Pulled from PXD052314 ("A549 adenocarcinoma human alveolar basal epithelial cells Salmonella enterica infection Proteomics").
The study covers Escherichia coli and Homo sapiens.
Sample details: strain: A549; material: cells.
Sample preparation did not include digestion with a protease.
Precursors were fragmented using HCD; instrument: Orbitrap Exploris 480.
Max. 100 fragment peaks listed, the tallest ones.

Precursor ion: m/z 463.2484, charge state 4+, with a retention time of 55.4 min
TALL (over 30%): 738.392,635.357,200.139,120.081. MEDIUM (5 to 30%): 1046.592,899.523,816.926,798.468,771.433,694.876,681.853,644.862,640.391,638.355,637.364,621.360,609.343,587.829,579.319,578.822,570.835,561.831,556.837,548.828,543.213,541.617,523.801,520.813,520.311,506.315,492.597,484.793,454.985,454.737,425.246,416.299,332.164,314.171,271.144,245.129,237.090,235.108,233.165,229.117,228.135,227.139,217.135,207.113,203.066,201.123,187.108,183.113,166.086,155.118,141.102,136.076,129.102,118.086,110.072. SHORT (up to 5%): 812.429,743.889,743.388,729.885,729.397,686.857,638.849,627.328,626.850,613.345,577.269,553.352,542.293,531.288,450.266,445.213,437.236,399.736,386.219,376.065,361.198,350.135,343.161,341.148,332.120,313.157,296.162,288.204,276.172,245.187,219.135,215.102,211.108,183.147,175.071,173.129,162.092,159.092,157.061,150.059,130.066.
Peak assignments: immonium H at 110.072 | immonium F at 120.081 | internal SD-CO at 175.071 | internal DV-CO at 187.108 | a2 at 200.139 | internal SD at 203.066 | internal FS-CO at 207.113 | b2-NH3 at 211.108 | internal DV at 215.102 | b2 at 228.135 | internal FS at 235.108 | internal FK at 276.172 | y2 at 288.204 | internal DVQ at 343.161 | internal FSD at 350.135 | y6++ at 386.219 | y3 at 416.299 | y10+++ at 425.246 | b4-NH3 at 445.213 | y7++ at 450.266 | y12+++ at 492.597 | y8++ at 523.801 | y13+++ at 541.617 | y4 at 553.352 | b5 at 577.269 | y9-H2O++ at 578.822 | y14+++ at 579.319 | y9++ at 587.829 | y10++ at 637.364 | y5 at 640.391 | y11++ at 694.876 | y12-H2O++ at 729.397 | y12-NH3++ at 729.885 | y12++ at 738.392 | y6 at 771.433 | y7 at 899.523 | y8 at 1046.592
Potential peptides:
1. NLFSDVQFKMSHKRI, probability 0.99
Chemical formula: C83H132N24O22S
Calculated monoisotopic mass: 1848.9669 Da
From protein: X-ray repair cross-complementing protein 6 (XRCC6, P12956)
Measured neutral mass: 1848.964 Da
Order taken from the database: R14-I15